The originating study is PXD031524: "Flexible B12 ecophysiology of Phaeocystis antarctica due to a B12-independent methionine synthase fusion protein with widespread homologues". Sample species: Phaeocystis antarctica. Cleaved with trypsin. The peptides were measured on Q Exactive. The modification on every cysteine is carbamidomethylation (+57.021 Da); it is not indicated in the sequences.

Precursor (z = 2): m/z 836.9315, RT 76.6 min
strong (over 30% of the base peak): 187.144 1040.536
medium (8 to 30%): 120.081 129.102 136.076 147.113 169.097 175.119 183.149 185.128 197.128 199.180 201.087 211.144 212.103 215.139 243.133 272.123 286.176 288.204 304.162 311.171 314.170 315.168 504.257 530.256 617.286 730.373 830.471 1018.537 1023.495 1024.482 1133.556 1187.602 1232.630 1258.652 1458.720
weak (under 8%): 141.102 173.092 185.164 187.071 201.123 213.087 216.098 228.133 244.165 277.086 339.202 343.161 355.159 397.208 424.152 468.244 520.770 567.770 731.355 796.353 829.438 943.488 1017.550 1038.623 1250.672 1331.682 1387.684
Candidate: TIAEAFPNVLSPEER
Estimated confidence: confident, 99%
Modified residues: none; Chemical formula: C74H117N19O25; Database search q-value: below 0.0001; Measured neutral mass: 1671.848 Da
Assigned peaks:
120.081 immonium F
173.092 int AE-CO
175.119 y1
185.128 int IA
187.144 a2
197.128 b2-H2O
201.087 int AE
201.123 int LS
212.103 int PN
215.139 b2
272.123 int AEA
286.176 b3
304.162 y2
311.171 int PNV
314.170 int IAE
397.208 b4-H2O
468.244 b5-H2O
520.770 y9^2+
530.256 y4
617.286 y5
730.373 b7
829.438 y7
943.488 b9
1040.536 y9
1187.602 y10
1387.684 y12
1458.720 y13